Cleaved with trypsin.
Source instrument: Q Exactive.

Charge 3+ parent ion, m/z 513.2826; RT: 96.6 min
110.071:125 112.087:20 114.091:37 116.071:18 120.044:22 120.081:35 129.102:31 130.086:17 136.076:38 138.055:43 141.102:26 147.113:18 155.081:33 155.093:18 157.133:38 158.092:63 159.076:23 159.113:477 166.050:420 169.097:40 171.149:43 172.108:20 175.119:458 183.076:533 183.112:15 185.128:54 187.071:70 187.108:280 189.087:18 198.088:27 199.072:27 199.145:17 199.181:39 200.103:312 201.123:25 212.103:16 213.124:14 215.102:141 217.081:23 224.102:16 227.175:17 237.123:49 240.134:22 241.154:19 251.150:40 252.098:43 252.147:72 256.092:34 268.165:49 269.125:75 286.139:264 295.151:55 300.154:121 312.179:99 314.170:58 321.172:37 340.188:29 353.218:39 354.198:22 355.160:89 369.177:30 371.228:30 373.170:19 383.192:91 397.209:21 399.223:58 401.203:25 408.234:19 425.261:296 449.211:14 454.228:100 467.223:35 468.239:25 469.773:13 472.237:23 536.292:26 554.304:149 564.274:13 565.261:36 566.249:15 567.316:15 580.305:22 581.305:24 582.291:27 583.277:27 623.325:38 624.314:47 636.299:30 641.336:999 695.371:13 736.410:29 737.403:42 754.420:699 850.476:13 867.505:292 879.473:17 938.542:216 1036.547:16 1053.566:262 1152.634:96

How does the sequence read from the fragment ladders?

The precursor is at m/z 513.2826, its charge is 3+, and its neutral mass is 1536.826 Da.

Starting from water plus a proton (19.018), the y series reads from the C-terminus:
y1 175.119: +156.101 = R
y2 312.179: +137.060 = H
y3 425.261: +113.082 = L/I
y4 554.304: +129.043 = E
y5 641.336: +87.032 = S
y6 754.420: +113.084 = L/I
y7 867.505: +113.085 = L/I
y8 938.542: +71.037 = A
y9 1053.566: +115.024 = D
y10 1152.634: +99.068 = V
From the final y ion to the whole peptide (MH+): 385.20 = an open gap

Putting the steps together: [gap 385.20]VDALLSELHR. This is not a full sequence. L = Leu or Ile.

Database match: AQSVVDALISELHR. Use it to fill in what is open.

AQSV accounts for the 385.20 gap (calc. 385.196).
The peptide's calculated mass is 1536.826 Da.

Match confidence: almost certain, 99%
Peak annotations: {"110.071": "imm. H", "112.087": "imm. R-17", "157.133": "int(AL-28)", "158.092": "y1-17", "159.076": "int(DA-28)", "159.113": "int(SV-28)", "169.097": "int(SV-18)", "171.149": "int(VV-28)", "172.108": "a2", "175.119": "y1", "183.076": "b2-17", "183.112": "int(IS-18)", "185.128": "int(AL)", "187.071": "int(DA)", "187.108": "int(SV)", "189.087": "int(SE-28)", "199.072": "int(SE-18)", "199.145": "int(VV)", "199.181": "int(LI-28)", "200.103": "b2", "201.123": "int(IS)", "215.102": "int(VD)", "217.081": "int(SE)", "227.175": "int(LI)", "251.150": "int(LH)", "269.125": "b3-18", "286.139": "int(VDA)", "295.151": "y2-17", "300.154": "int(DAL)", "312.179": "y2", "314.170": "int(VVD)", "321.172": "y5^2+", "369.177": "b4-17", "399.223": "int(VDAL)", "401.203": "int(SVVD)", "408.234": "y3-17", "425.261": "y3", "467.223": "int(SELH)", "469.773": "y8^2+", "536.292": "y4-18", "554.304": "y4", "582.291": "b6-18", "583.277": "b6-17", "623.325": "y5-18", "624.314": "y5-17", "641.336": "y5", "736.410": "y6-18", "754.420": "y6", "850.476": "y7-17", "867.505": "y7", "938.542": "y8", "1036.547": "y9-17", "1053.566": "y9", "1152.634": "y10"}